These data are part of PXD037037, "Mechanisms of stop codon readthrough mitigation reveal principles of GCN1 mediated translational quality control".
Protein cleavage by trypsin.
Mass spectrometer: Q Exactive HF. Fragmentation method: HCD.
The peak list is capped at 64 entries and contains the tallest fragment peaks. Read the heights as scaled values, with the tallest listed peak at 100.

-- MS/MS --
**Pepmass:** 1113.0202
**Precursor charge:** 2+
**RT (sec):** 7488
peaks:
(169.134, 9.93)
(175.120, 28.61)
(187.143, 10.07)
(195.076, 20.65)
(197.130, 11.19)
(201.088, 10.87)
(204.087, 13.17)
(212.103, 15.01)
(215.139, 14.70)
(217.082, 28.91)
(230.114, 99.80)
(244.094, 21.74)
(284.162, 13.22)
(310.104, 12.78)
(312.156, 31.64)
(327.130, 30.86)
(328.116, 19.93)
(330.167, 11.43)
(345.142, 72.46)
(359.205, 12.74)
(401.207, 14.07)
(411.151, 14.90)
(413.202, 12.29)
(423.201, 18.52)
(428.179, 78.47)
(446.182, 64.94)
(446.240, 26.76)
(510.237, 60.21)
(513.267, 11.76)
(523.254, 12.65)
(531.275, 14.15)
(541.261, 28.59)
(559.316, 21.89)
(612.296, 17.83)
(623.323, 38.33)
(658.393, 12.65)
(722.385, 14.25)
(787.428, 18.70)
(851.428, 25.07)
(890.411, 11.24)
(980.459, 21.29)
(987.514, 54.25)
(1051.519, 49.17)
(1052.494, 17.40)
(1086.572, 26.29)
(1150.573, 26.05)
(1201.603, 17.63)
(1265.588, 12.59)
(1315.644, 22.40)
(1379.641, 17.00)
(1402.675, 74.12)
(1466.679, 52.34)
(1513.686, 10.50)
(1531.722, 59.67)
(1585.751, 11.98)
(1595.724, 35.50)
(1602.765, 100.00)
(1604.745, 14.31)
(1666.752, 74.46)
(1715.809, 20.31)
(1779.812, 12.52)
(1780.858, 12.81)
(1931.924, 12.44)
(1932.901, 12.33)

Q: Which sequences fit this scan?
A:
- TQDTIAESNDVAEEVLSTM[Oxidation]R, probability 0.99

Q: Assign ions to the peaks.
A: y1 175.120 | int(TI-CO) 187.143 | int(TI-H2O) 197.130 | int(AE) 201.088 | b2-H2O 212.103 | int(TI) 215.139 | int(DT) 217.082 | b2 230.114 | int(QD) 244.094 | int(DTI-H2O) 312.156 | b3-H2O 327.130 | b3-NH3 328.116 | int(DTI) 330.167 | b3 345.142 | y3-CH4SO 359.205 | y3 423.201 | b4-H2O 428.179 | b4 446.182 | y4 510.237 | b5-H2O 541.261 | y5-CH4SO 559.316 | b6-H2O 612.296 | y5 623.323 | y6 722.385 | y7-CH4SO 787.428 | y7 851.428 | y16 2+ 890.411 | y8 980.459 | y9-CH4SO 987.514 | y9 1051.519 | y10-CH4SO 1086.572 | y10 1150.573 | y11-CH4SO 1201.603 | y11 1265.588 | y12-CH4SO 1315.644 | y12 1379.641 | y13-CH4SO 1402.675 | y13 1466.679 | y14-CH4SO 1531.722 | y14 1595.724 | y15-CH4SO 1602.765 | y15 1666.752 | b16 1715.809 | y16 1779.812 | y18-CH4SO 1931.924

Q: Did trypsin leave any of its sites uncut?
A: None present.